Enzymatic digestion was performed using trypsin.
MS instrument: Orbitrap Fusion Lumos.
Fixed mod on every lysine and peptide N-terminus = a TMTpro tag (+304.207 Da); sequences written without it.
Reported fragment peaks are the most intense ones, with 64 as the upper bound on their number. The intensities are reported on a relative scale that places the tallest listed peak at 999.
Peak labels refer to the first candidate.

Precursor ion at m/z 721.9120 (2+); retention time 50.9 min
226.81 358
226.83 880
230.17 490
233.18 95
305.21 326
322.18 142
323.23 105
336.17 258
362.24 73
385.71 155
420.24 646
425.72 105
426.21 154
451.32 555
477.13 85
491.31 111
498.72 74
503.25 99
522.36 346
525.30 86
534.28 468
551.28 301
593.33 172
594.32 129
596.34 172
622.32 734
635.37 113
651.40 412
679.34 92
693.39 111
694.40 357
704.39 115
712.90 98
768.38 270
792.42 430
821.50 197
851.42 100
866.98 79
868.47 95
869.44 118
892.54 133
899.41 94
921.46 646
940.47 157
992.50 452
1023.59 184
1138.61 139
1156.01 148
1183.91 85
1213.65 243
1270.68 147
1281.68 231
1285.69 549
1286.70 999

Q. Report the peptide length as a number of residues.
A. The peptide is 8 residues long.

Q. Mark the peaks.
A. 451.32 is y(1); 522.36 is y(2); 651.40 is y(3); 821.50 is y(5); 892.54 is y(6); 1023.59 is y(7); 420.24 is b(1); 551.28 is b(2); 622.32 is b(3); 792.42 is b(5); 921.46 is b(6); 992.50 is b(7); 594.32 is a(3); 712.90 is precursor-18^2; 305.21 is tag ion

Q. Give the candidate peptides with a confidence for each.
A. DMAVAEAK
Match confidence: 0.99

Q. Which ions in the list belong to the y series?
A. y1, y2, y3, y5, y6 and y7.

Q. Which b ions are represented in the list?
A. b1, b2, b3, b5, b6 and b7.